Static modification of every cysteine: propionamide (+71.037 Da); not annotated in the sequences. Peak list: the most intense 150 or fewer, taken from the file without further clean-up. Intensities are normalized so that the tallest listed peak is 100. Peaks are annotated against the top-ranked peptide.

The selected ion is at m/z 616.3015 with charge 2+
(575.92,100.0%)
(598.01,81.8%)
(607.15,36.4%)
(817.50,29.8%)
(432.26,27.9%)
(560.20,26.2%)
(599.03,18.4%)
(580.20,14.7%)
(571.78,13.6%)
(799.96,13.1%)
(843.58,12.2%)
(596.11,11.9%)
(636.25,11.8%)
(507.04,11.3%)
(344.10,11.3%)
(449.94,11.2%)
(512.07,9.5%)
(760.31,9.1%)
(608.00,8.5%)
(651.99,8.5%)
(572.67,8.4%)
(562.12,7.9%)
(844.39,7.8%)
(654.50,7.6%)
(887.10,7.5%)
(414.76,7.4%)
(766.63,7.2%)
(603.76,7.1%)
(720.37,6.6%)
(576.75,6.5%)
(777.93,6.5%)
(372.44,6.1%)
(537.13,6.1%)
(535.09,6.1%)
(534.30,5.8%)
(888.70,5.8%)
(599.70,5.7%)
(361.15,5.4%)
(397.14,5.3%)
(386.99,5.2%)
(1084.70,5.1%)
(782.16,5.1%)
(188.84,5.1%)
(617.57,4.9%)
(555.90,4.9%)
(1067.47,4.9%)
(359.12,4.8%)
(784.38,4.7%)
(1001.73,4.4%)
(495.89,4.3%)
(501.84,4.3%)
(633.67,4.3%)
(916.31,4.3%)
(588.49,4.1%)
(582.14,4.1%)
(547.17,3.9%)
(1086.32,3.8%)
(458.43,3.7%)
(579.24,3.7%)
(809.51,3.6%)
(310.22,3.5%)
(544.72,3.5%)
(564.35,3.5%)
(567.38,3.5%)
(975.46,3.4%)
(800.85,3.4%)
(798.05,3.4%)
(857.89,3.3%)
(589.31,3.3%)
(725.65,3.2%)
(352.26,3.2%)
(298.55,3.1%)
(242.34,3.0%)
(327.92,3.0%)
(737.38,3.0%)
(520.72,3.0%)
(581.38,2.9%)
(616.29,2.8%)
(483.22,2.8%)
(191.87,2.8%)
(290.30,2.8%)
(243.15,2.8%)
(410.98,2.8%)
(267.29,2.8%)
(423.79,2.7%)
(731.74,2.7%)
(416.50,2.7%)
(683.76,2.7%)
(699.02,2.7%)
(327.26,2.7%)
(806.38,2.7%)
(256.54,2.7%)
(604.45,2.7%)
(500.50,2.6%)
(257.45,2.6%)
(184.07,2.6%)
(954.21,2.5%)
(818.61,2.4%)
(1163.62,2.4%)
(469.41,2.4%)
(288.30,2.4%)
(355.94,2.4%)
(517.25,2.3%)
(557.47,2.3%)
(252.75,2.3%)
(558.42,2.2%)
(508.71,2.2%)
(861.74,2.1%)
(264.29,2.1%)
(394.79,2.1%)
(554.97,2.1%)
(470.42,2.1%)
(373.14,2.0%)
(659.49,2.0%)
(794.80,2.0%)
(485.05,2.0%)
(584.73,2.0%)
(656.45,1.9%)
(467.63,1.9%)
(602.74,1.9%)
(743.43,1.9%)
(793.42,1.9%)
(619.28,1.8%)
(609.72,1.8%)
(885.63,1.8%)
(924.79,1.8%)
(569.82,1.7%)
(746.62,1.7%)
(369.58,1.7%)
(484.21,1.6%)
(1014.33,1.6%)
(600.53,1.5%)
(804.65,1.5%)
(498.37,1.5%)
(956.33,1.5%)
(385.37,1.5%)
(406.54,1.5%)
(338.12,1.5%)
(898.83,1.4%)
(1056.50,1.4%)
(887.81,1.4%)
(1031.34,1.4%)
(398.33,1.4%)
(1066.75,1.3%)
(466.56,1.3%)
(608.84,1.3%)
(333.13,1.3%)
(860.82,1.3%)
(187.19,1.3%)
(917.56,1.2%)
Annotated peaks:
  397.14 b4-H2O
  398.33 b4-H2O isotope
  432.26 y4
  449.94 y9-H2O++
  560.20 y5
  607.15 parent-H2O++
  760.31 y7
  817.50 y8
  818.61 y8 isotope
  1067.47 b11-H2O
Proposed sequence: EADVGTVQPGMK
ID confidence: 95%
PTMs: none; Chemical formula: C51H86N14O19S; Calculated mass: 1230.5914 Da; Precursor mass error: -2.4 ppm; Matched intensity: 17%; Backbone bonds with an ion: 4 of 11; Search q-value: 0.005; Protein match: YknX-like beta-barrel domain-containing protein (CPZ25_001390, A0A4V1GLJ6); Measured neutral mass: 1230.588 Da; Order taken from the database: E1-V4, T6-V7, P9-K12

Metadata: Taxonomy: Eubacterium maltosivorans. Conditions of this sample: material: cells; time: late exponential phase. Proteolysis was carried out with trypsin. Tandem mass spectra were obtained on LTQ Orbitrap by means of CID fragmentation. MS2 resolution: low (0.5 m/z tolerance).